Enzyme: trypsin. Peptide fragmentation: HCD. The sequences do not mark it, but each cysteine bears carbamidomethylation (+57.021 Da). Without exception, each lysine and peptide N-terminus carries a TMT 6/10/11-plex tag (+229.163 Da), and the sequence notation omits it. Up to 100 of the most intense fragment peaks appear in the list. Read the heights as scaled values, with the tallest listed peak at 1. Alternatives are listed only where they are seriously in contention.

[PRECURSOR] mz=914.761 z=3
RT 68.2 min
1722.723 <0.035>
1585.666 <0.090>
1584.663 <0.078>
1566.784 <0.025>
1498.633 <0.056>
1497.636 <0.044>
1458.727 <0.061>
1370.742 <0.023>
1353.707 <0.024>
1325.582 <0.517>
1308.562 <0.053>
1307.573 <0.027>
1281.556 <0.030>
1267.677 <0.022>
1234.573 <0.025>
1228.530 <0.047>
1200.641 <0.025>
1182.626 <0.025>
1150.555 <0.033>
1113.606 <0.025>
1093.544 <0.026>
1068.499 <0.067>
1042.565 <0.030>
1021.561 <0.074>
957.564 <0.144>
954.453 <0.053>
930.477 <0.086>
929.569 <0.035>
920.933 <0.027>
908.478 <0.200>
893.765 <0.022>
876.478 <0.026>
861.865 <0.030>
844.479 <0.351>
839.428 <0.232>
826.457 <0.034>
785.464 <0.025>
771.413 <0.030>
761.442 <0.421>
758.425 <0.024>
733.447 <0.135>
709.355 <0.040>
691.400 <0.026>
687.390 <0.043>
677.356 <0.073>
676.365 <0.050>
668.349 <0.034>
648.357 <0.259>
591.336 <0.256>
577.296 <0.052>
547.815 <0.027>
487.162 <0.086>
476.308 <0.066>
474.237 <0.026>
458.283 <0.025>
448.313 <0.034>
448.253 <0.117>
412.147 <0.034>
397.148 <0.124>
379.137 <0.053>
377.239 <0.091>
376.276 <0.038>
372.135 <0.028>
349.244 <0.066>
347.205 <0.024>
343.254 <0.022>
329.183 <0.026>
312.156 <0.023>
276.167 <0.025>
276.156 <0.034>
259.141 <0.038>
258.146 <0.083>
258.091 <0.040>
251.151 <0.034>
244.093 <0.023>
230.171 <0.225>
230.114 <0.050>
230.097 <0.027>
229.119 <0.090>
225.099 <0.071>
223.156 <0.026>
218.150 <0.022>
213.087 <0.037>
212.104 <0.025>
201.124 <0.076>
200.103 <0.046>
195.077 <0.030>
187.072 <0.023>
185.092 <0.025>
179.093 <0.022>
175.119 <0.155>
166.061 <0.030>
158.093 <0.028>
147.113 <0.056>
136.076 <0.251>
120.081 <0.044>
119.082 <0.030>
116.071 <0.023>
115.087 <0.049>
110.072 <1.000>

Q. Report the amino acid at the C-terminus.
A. Arginine [R].

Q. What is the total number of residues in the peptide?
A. Number of residues: 22.

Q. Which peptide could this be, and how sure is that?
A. FVDGLM(+15.99)IHSGDPCNDYVETATR, probability 99%

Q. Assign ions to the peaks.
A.
- y1, 175.119
- y2, 276.167
- y3, 347.205
- y4, 448.253
- y5, 577.296
- y6, 676.365
- y7, 839.428
- y8, 954.453
- y9, 1068.499
- y10, 1228.530
- y11, 1325.582
- y13, 1497.636
- y14, 1584.663
- b1, 377.239
- b2, 476.308
- b3, 591.336
- b4, 648.357
- b5, 761.442
- b6, 908.478
- b7, 1021.561
- b11^2, 709.355
- y1-NH3, 158.093
- y2-NH3, 259.141
- y11-H2O, 1307.573
- y11-NH3, 1308.562
- b6-CH4SO, 844.479
- b7-CH4SO, 957.564
- b11-CH4SO, 1353.707
- a1, 349.244
- a2, 448.313
- a5, 733.447
- DP-CO internal, 185.092
- VE-CO internal, 201.124
- DP internal, 213.087
- IH-CO internal, 223.156
- HS internal, 225.099
- VE internal, 229.119
- PC-CO internal, 230.097
- IH internal, 251.151
- PC internal, 258.091
- PCN internal, 372.135
- HSGD internal, 397.148
- DPCN internal, 487.162
- imm H, 110.072
- imm F, 120.081
- imm Y, 136.076
- whole tag, 230.171
- y13 isotope, 1498.633
- y14 isotope, 1585.666

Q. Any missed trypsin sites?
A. Missed sites: 0.

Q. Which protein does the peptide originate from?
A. Small ribosomal subunit protein uS3 (RpS3, Q06559), residues 154 to 175; number of other genes with the same peptide: 1.